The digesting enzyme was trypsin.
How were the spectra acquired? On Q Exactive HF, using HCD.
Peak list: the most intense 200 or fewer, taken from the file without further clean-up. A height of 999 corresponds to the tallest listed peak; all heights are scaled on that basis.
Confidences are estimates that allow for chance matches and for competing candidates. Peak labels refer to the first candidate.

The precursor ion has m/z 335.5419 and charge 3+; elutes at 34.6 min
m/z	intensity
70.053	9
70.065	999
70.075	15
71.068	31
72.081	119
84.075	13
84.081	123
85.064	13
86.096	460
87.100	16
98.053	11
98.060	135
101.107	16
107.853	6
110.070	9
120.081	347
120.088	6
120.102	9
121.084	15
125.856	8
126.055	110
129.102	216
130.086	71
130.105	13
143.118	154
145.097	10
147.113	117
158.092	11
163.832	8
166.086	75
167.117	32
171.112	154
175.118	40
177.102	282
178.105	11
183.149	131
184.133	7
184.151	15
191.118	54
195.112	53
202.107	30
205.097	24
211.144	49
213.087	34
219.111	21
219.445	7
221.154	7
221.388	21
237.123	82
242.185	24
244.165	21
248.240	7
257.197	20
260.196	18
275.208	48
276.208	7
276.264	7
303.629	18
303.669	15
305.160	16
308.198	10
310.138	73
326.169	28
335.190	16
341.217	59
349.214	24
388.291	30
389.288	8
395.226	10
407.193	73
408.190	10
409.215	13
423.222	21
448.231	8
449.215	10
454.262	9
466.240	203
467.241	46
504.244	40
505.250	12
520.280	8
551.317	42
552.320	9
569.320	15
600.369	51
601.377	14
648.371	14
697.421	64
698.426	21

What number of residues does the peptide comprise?
It contains 9 residues.

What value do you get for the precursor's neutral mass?
(m/z − 1.00728) × 3 = 1003.604 Da.

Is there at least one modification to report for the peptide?
None to report.

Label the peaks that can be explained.
70.065 P immonium, 86.096 L/I immonium, 177.102 b(2)-H2O, 129.102 y(1)-H2O, 183.149 int PI-CO, 84.081 K-NH3 immonium, 147.113 y(1), 407.193 b(4), 310.138 b(3), 130.086 y(1)-NH3, 195.112 b(2), 211.144 int PI, 504.244 b(5), 213.087 int PD, 167.117 a(2), 71.068 P immonium+i, 388.291 y(3), 242.185 y(2)-H2O, 423.222 int DPPI, 260.196 y(2), 87.100 L/I immonium+i, 101.107 K immonium, 184.151 int PI-CO+i, 648.371 int PDPPIK, 130.105 y(1)-H2O+i, 505.250 b(5)+i, 178.105 b(2)-H2O+i, 308.198 int PPI

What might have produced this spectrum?
PPDPPIKLK (95%)